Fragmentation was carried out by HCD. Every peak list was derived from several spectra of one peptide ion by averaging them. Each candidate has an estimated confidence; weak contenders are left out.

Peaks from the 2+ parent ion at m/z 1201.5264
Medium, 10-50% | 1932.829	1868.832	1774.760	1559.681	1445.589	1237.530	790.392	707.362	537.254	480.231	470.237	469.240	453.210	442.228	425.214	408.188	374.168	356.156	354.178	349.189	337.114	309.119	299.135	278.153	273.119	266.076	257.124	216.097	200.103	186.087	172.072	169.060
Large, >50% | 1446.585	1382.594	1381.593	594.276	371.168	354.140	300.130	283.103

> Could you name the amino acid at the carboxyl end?
The residue is lysine (K).

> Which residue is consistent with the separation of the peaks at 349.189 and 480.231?
Gap of 131.042 observed, consistent with residue mass 131.040 for methionine (M).

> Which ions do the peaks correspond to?
y2 278.153, y3 349.189, y4 480.231, y5 537.254, y6 594.276, y7 707.362, y14 1445.589, y17 1774.760, y19 1932.829, b2 172.072, b3 300.130, b4 371.168, b5 470.237, y8-CH4SO 790.392, y12-CH4SO 1237.530, y14-CH4SO 1381.593, y19-CH4SO 1868.832, b3-NH3 283.103, b4-NH3 354.140, b5-NH3 453.210, int. GQ 186.087, int. QA 200.103, int. GQA 257.124, y14-CH4SO iso1 1382.594, y14 iso1 1446.585

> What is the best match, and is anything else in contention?
NGQAVGTN[+0.9840]TIGSSEAC[+57.0215]M[+15.9949]LGGMAMK
Probability: 0.99
Could also be: none in contention

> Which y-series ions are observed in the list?
y2, y3, y4, y5, y6, y7, y14, y17 and y19.

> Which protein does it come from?
Glutamate decarboxylase alpha (gadA, P69908), residues 115 to 138 (other genes whose proteins hold it: 1).